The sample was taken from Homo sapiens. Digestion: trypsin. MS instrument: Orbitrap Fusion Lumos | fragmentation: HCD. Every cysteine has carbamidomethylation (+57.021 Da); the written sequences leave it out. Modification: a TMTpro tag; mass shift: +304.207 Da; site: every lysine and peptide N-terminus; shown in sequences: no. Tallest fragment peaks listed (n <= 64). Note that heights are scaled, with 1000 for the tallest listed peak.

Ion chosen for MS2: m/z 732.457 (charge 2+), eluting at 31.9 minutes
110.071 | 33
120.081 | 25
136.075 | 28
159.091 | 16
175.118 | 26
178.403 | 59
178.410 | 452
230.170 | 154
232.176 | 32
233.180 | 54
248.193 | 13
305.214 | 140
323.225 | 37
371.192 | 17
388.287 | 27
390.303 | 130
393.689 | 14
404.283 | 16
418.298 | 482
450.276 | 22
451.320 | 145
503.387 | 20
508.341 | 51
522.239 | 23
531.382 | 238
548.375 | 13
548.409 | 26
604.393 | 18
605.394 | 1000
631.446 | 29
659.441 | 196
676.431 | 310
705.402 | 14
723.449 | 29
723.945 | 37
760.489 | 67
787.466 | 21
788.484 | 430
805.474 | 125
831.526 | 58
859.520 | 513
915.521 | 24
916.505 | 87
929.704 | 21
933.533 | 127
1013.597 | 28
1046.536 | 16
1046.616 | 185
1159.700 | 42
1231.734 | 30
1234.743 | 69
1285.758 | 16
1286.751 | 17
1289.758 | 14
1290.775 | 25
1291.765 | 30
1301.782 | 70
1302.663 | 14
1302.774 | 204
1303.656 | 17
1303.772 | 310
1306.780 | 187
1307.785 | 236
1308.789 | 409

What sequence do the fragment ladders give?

The neutral mass is 1462.899 Da for the 2+ precursor at m/z 732.457.

y series (read from the C-terminus; start 19.018, water plus a proton):
y1 451.320: +432.302 = K(+304.21)
y2 508.341: +57.021 = G
y3 605.394: +97.053 = P
y4 676.431: +71.037 = A
y5 805.474: +129.043 = E
y6 933.533: +128.059 = Q
y7 1046.616: +113.083 = L/I
Beyond the last y ion, up to the whole peptide (MH+): 417.29 = L/I with the terminal +304.21

In the b series, reading runs from the N-terminus and begins at a proton (1.007):
b1 418.298: +417.291 = L/I with the terminal +304.21
b2 531.382: +113.084 = L/I
b3 659.441: +128.059 = Q
b4 788.484: +129.043 = E
b5 859.520: +71.036 = A
b7 1013.597: +154.077 = a gap that could be G + P
What is left from the last b ion to MH+ less water: 432.30 = K(+304.21)

LLQEAPGK, calculated mass 1462.900 Da, is the peptide that was matched. The ladders do not distinguish L from I.

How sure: high
Peak annotations: 305.21 tag ion, 371.19 internal LQE, 390.30 a_1, 418.30 b_1, 451.32 y_1, 503.39 a_2, 508.34 y_2, 531.38 b_2, 605.39 y_3, 631.45 a_3, 659.44 b_3, 676.43 y_4, 723.45 precursor-18^2+, 723.95 precursor-17^2+, 760.49 a_4, 787.47 y_5-18, 788.48 b_4, 805.47 y_5, 831.53 a_5, 859.52 b_5, 915.52 y_6-18, 916.51 y_6-17, 933.53 y_6, 1013.60 b_7, 1046.62 y_7